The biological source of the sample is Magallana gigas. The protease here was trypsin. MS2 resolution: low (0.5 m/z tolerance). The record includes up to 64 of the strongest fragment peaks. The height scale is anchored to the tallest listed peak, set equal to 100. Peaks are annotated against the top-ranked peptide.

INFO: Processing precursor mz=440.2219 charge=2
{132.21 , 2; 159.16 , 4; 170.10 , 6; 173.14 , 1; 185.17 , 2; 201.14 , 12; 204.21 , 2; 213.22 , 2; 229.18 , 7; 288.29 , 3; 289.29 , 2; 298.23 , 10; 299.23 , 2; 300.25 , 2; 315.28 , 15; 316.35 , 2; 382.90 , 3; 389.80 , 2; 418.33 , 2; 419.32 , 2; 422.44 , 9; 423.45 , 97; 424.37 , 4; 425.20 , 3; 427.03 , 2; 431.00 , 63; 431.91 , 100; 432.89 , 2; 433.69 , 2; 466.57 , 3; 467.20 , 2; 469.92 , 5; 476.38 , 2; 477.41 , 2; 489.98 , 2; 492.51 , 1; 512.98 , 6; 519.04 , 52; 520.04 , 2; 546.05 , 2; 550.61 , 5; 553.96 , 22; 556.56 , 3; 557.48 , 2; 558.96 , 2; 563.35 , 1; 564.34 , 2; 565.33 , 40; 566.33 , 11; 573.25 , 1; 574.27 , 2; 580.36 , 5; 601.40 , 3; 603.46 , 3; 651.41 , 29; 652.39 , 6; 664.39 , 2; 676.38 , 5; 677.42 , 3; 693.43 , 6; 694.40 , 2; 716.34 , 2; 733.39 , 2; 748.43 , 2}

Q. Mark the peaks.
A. 418.33 -> y4, 565.33 -> y5 +F, 693.43 -> y6 +Q, 315.28 -> b2 +WQ, 201.14 -> y2-17, 676.38 -> y6-17, 298.23 -> b2-17, 431.00 -> p-18^2, 566.33 -> y5 M+1, 677.42 -> y6-17 M+1, 694.40 -> y6 M+1

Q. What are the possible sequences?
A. WQFEAAK
Estimated probability: 99%

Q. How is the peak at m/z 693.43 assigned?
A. You are looking at y6 at m/z 693.43, which corresponds to the last 6 residues (QFEAAK), charge 1+.

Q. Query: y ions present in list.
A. y4, y5 and y6.

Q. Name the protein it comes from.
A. Nucleosome assembly protein 1-like 4 (CGI_10003086, K1QKW8), residues 115 to 121 (not unique: other genes encoding it, 2).

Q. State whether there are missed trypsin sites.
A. There are none.